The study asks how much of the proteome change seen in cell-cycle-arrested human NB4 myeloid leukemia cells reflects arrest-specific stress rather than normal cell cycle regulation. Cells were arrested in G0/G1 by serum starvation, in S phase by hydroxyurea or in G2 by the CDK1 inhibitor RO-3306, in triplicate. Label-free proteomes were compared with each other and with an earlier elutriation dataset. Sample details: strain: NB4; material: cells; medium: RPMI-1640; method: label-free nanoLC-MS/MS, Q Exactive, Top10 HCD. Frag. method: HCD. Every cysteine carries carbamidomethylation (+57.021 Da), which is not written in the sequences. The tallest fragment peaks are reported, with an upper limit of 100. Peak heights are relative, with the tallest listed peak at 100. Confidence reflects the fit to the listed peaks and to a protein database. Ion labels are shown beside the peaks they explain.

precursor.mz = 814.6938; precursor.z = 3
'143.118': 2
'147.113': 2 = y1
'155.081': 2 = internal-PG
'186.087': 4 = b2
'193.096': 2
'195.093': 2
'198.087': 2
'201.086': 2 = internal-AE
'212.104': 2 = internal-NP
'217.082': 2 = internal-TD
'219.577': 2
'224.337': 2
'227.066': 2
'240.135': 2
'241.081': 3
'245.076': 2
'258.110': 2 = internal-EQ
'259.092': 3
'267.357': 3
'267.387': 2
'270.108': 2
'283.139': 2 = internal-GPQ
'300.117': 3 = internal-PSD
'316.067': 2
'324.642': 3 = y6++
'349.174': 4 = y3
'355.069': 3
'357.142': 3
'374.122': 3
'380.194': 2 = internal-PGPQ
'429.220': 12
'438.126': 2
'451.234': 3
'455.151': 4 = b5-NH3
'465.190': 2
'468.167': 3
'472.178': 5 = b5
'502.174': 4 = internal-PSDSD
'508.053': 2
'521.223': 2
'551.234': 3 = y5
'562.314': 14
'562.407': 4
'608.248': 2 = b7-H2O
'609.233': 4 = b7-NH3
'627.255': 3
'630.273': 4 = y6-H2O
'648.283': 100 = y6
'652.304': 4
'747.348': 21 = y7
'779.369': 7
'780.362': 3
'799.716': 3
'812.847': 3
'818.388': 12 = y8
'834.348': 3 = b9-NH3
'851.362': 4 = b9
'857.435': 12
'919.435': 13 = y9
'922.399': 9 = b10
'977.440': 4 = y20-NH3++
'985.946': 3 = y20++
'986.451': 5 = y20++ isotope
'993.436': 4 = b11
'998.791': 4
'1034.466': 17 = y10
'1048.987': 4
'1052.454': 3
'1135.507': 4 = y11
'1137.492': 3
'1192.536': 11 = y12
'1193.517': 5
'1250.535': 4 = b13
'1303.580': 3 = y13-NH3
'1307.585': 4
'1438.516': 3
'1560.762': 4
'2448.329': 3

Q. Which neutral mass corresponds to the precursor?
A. 2441.060 Da, from (m/z − 1.00728) × 3.

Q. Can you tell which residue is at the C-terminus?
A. Residue: lysine (K).

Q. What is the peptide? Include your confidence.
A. GQGDNPGPQAAEQGTDTAVPSDSDK [99%]

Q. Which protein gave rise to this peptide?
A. Heat shock 70 kDa protein 4 (HSPA4, P34932), residues 808 to 832.

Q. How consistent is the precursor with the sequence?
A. The calculated m/z equals 814.6932; accordingly, the error equals +0.7 ppm.